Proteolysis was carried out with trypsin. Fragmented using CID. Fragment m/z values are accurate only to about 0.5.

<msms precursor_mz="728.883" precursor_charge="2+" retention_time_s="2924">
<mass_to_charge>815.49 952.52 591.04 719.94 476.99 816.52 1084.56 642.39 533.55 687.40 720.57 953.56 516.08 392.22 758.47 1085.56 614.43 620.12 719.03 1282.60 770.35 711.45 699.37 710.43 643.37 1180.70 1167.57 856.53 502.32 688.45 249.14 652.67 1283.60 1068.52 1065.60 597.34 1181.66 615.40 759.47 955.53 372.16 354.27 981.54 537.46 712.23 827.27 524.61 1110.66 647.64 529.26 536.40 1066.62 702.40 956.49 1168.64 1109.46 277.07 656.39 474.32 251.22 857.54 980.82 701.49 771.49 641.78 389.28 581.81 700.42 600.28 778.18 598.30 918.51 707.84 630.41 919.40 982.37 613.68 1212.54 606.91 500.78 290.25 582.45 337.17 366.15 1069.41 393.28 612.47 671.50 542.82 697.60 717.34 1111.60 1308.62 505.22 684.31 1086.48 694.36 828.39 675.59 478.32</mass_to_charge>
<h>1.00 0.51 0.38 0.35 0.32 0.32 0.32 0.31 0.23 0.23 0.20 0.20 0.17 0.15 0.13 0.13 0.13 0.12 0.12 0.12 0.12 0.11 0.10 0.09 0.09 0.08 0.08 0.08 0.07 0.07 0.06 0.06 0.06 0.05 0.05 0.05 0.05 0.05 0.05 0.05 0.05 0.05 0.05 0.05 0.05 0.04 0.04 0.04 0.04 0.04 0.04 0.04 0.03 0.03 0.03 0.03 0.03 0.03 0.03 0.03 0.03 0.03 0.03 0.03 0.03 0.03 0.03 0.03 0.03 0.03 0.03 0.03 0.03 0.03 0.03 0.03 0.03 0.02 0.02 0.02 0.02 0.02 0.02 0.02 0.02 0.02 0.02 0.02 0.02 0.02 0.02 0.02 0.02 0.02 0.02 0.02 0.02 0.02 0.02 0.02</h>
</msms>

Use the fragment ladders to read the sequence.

Precursor neutral mass is 1455.751 Da (m/z 728.883, charge state 2+).

y ions in order from the C-terminus, measured from water plus a proton (19.018):
y2 290.25: +271.23 = perhaps D + R (order unknown)
y3 389.28: +99.03 = V
y4 502.32: +113.04 = L/I
y5 630.41: +128.09 = K/Q
y6 687.40: +56.99 = G
y7 758.47: +71.07 = A
y8 815.49: +57.02 = G
y9 952.52: +137.03 = H
y10 1065.60: +113.08 = L/I
y11 1180.70: +115.10 = D
Step from the last y ion to MH+: 276.06 = perhaps E + F, or E + M(+15.99), or L/I + Y (order unknown)

b ions, from the N-terminus, starting at a proton (1.007):
b2 277.07: +276.06 = perhaps E + F, or E + M(+15.99), or L/I + Y (order unknown)
b3 392.22: +115.15 = D
b4 505.22: +113.00 = L/I
b5 642.39: +137.17 = H
b6 699.37: +56.98 = G
b7 770.35: +70.98 = A
b9 955.53: +185.18 = perhaps A + N, or G + K/Q (order unknown)
b10 1068.52: +112.99 = L/I
b11 1167.57: +99.05 = V
b12 1282.60: +115.03 = D
From the last b ion to the whole peptide (MH+, less water): 156.15 = R

Putting the steps together: [gap 276.06]DLHGAG(K/Q)LVDR. This is not a full sequence. Mass does not tell L from I, so L stands for either.

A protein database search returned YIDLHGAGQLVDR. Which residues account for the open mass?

- YI: calculated 276.147, observed 276.06
Whole peptide: calculated 1455.747 Da, measured 1455.751.

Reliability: near certain
Identified fragments: a2 (249.14), b2 (277.07), y2 (290.25), y3-NH3 (372.16), y3 (389.28), b3 (392.22), b3+i (393.28), y9²⁺ (476.99), y4 (502.32), b4 (505.22), y10²⁺ (533.55), y11²⁺ (591.04), a5 (614.43), y5 (630.41), b5 (642.39), b5+i (643.37), y6 (687.40), y6+i (688.45), b6 (699.37), b6+i (700.42), prec-H2O²⁺ (719.94), y7 (758.47), y7+i (759.47), b7 (770.35), b7+i (771.49), y8 (815.49), y8+i (816.52), y9 (952.52), y9+i (953.56), b9 (955.53), b9+i (956.49), y10 (1065.60), y10+i (1066.62), b10 (1068.52), b10+i (1069.41), b11 (1167.57), b11+i (1168.64), y11 (1180.70), y11+i (1181.66), b12 (1282.60), b12+i (1283.60)